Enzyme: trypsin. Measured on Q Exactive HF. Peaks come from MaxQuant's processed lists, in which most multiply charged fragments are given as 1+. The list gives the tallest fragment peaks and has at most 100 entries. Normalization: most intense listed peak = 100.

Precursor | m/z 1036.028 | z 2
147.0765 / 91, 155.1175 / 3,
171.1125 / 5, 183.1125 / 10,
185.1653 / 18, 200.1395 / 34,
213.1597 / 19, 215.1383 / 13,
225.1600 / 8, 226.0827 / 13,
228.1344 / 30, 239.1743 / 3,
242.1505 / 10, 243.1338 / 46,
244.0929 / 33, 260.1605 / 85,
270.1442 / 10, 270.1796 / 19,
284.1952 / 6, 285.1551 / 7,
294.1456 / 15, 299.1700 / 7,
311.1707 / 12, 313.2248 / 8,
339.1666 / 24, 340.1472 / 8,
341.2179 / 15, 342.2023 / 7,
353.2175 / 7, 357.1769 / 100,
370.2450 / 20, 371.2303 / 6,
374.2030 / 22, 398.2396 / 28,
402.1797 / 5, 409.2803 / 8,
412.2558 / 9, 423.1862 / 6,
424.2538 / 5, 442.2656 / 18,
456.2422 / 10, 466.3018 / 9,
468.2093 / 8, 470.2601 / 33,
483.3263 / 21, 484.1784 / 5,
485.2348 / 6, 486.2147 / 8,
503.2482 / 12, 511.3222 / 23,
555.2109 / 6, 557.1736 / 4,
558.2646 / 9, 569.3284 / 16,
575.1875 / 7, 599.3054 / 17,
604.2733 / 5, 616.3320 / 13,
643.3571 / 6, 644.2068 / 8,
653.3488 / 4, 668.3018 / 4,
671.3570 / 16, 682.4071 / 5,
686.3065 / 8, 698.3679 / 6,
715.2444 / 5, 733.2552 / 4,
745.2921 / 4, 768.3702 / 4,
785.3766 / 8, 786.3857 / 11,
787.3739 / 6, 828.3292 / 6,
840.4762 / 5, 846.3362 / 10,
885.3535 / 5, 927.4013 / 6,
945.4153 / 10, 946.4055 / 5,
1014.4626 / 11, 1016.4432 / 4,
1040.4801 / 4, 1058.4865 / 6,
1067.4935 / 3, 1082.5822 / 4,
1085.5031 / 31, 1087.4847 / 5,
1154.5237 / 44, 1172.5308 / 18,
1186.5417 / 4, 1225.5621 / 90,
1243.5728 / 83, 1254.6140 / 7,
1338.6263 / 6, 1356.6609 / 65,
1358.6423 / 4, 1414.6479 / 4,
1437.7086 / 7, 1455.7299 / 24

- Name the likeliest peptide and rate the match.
  IGVAGIC[+57.0215]N[+0.9840]GGGGASALVIENLQ
Confidence: 0.98
Runners-up: none close

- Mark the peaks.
    147.0765 y1
  260.1605 y2
  374.2030 y3
  503.2482 y4
  616.3320 y5
  171.1125 b2
  270.1796 b3
  341.2179 b4
  398.2396 b5
  511.3222 b6
  671.3570 b7
  786.3857 b8
  1014.4626 b12
  1085.5031 b13
  1172.5308 b14
  1243.5728 b15
  1356.6609 b16
  1455.7299 b17
  242.1505 y2-H2O
  243.1338 y2-NH3
  357.1769 y3-NH3
  485.2348 y4-H2O
  486.2147 y4-NH3
  599.3054 y5-NH3
  698.3679 y6-NH3
  653.3488 b7-H2O
  768.3702 b8-H2O
  1067.4935 b13-H2O
  1154.5237 b14-H2O
  1225.5621 b15-H2O
  1338.6263 b16-H2O
  1437.7086 b17-H2O
  313.2248 a4
  370.2450 a5
  483.3263 a6
  643.3571 a7
  185.1653 internal LV-CO
  200.1395 internal NL-CO
  213.1597 internal LV
  226.0827 internal EN-H2O
  228.1344 internal NL
  244.0929 internal EN
  284.1952 internal ALV
  285.1551 internal GVAG
  342.2023 internal VIE
  371.2303 internal SALV
  402.1797 internal AGIC[+57.0215]
  456.2422 internal VIEN
  470.2601 internal IENL